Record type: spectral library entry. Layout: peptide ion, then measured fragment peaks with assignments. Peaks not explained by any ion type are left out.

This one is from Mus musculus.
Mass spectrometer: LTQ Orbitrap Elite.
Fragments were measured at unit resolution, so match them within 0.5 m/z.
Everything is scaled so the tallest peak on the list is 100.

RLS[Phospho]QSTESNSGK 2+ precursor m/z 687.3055
270.25 29 b2
291.24 14 y3
339.28 25 b3-H3PO4
405.26 11 y4
467.35 25 b4-H3PO4
492.32 47 y5
554.39 11 b5-H3PO4
621.09 89 y6
624.19 28 a5
678.63 100 prec-H2O++
722.37 11 y7
784.44 44 b7-H3PO4
785.41 17 b7-H3PO4 13C
809.33 19 y8
871.35 18 b8-H3PO4
882.41 14 b7
920.42 17 y9-NH3
937.42 18 y9
938.38 10 y9 13C
985.47 22 b9-H3PO4
986.46 14 b9-H3PO4 13C
1006.44 19 y10-H3PO4
1007.41 10 y10-H3PO4 13C
1072.52 18 b10-H3PO4
1073.52 13 b10-H3PO4 13C
1104.46 12 y10
1129.44 29 b11-H3PO4
1130.51 15 b11-H3PO4 13C
Certainty: 0.98

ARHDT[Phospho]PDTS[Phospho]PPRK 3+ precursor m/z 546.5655
303.27 14 y2
334.30 38 y6-H3PO4++
365.27 10 b3
388.23 13 b7-H3PO4++
437.19 43 b7++
440.51 48 y8-H3PO4++ or y7++
487.56 43 b8++
489.28 83 y8++
563.29 100 b5-H3PO4
564.28 28 b5-H3PO4 13C
637.26 11 y10++
765.38 13 y6
873.28 32 b7
Certainty: 0.85
Also possible: ARHDT[Phospho]PDT[Phospho]SPPRK - 0.15

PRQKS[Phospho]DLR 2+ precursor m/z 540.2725
175.13 5 y1
354.27 3 a3
365.19 9 b3-NH3
366.18 2 b3-NH3 13C
382.22 12 b3
383.18 2 b3 13C
472.31 3 y4-H3PO4
482.95 100 y7-H2O++
510.30 3 b4
511.24 1 b4 13C
600.43 22 y5-H3PO4
601.38 8 y5-H3PO4 13C
694.38 14 b6-H3PO4
695.34 6 b6-H3PO4 13C
807.51 10 b7-H3PO4
808.59 4 b7-H3PO4 13C
Certainty: 0.95

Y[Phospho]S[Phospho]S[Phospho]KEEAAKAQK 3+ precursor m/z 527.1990
411.12 16 b2
482.82 56 b6++
517.90 100 b7++
604.14 35 b10-H3PO4++
653.13 48 b10++
668.74 33 y11++
717.42 18 b11++
Certainty: 0.95